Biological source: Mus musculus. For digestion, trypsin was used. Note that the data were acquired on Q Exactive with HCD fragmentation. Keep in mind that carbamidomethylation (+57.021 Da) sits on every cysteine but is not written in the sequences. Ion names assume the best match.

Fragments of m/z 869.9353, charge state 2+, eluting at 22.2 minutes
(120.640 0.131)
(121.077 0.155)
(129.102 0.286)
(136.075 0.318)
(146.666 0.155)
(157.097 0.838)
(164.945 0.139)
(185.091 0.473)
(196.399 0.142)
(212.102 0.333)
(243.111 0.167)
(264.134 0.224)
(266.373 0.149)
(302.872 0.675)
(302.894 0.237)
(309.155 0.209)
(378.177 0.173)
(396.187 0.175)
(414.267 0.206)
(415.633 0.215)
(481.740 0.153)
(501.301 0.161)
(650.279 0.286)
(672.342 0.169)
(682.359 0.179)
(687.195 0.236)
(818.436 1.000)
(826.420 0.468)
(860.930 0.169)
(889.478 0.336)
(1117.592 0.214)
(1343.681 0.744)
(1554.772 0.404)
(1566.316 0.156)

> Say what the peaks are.
y4 414.27, y5 +S 501.30, y8 +PGY 818.44, y9 +A 889.48, y11 +N[Deamidated]I 1117.59, y13 +PE 1343.68, y13++ 672.34, y15 +PN 1554.77, y16++ +P 826.42, b2 +SP 185.09, b4 +PN 396.19, y1-H2O 129.10, b3-H2O 264.13, b4-H2O 378.18, a2 157.10, precursor-H2O++ 860.93, int PN 212.10, int PPN 309.16, int PPNPEN[Deamidated] 650.28, immonium Y 136.08

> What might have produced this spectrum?
1. SPPNPEN[Deamidated]IAPGYSGPLK (0.98)

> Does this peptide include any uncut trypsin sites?
Missed sites: 0.

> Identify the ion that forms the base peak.
The peak at m/z 818.436 belongs to y8, i.e. the last 8 residues (PGYSGPLK), charge 1+.

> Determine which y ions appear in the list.
y4, y5, y8, y9, y11, y13, y15 and y16.